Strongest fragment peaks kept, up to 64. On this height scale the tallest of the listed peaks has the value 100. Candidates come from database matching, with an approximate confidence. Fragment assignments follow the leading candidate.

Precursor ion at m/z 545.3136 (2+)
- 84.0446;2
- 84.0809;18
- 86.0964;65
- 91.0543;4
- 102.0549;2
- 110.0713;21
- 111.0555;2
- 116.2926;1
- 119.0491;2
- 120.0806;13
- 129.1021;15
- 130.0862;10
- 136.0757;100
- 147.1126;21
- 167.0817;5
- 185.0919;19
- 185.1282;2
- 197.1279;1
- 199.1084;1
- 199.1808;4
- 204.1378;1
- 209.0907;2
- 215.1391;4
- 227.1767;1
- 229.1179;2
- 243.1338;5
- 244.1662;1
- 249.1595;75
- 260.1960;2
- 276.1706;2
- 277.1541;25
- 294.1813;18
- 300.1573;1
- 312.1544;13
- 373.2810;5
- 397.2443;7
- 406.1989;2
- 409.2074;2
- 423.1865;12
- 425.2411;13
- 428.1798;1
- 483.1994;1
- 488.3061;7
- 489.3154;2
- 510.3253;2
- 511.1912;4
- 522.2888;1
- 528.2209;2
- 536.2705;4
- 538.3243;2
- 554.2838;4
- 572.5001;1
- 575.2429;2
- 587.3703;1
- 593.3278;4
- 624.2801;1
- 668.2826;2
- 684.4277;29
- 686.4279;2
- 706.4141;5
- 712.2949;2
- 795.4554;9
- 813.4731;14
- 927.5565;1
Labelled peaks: 147.1126 is y1 +K | 260.1960 is y2 +I | 373.2810 is y3 +L | 488.3061 is y4 +D | 587.3703 is y5 +V | 684.4277 is y6 +P | 813.4731 is y7 +E | 277.1541 is b2 +YL | 406.1989 is b3 +E | 129.1021 is y1-H2O | 130.0862 is y1-NH3 | 795.4554 is y7-H2O | 249.1595 is a2 | 197.1279 is internal PV | 199.1808 is internal LI-CO | 215.1391 is internal LE-CO | 227.1767 is internal LI | 229.1179 is internal DL | 243.1338 is internal LE | 312.1544 is internal PVD | 425.2411 is internal PVDL | 538.3243 is internal PVDLI | 84.0446 is E-H2O immonium | 84.0809 is K-NH3 immonium | 86.0964 is L/I immonium | 102.0549 is E immonium | 136.0757 is Y immonium
Candidates:
#1 YLEPVDLIK, 99%
Calculated monoisotopic mass: 1088.6118 Da
Precursor error: +0.8 ppm
Bonds covered: 7 of 8
Species: Helicobacter pylori
Neutral mass: 1088.613 Da

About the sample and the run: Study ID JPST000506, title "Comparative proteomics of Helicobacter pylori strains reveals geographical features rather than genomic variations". Recorded for this sample: organism: Helicobacter pylori. Protease used: trypsin.